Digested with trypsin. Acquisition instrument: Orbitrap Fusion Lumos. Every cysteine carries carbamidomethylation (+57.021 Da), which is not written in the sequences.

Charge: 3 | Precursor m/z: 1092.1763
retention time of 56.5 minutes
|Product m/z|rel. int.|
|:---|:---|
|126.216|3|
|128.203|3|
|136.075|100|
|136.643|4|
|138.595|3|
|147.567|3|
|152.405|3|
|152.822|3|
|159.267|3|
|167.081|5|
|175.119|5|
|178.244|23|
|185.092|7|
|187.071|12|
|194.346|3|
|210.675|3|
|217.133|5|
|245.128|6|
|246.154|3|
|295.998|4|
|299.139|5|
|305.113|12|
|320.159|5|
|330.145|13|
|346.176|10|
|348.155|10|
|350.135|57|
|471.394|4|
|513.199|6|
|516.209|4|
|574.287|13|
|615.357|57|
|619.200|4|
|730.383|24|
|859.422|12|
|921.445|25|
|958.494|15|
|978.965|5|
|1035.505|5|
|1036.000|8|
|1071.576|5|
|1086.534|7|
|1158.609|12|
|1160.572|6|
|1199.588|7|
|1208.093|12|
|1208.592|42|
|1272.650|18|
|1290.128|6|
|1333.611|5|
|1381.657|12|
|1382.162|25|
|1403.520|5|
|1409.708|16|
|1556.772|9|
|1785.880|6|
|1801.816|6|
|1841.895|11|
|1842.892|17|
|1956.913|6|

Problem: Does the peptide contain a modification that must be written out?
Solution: No modifications to list.

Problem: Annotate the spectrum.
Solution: 136.075 is immonium Y, 167.081 is internal PS-H2O, 175.119 is y1, 185.092 is internal PS, 187.071 is b2, 217.133 is internal PF-CO, 245.128 is internal PF, 246.154 is y2, 330.145 is internal YPS-H2O, 346.176 is internal PFT, 348.155 is internal YPS, 350.135 is b3, 513.199 is b4, 574.287 is internal PFTLD, 615.357 is y6, 730.383 is y7, 859.422 is y8, 921.445 is y17²⁺, 958.494 is y9, 978.965 is y18²⁺, 1035.505 is y19²⁺, 1036.000 is y19²⁺ iso1, 1071.576 is y10, 1158.609 is y11, 1199.588 is y22-NH3²⁺, 1208.093 is y22²⁺, 1272.650 is y12, 1381.657 is y25²⁺, 1382.162 is y25²⁺ iso1, 1409.708 is y13, 1556.772 is y14, 1841.895 is y17, 1842.892 is y17 iso1, 1956.913 is y18

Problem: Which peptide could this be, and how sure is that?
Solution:
1) DAYYPSYPFTLDGPMFHNSIVEDALANAR, probability 0.99

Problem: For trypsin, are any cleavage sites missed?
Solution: The peptide contains none.

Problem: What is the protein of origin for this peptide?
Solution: Uncharacterized protein (PIOMA14_I_1943, A0A0S3ULU7), residues 280 to 308 (other genes whose proteins hold it: 5).

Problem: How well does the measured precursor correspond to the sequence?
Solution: We calculate m/z 1092.1765, so the error is -0.2 ppm.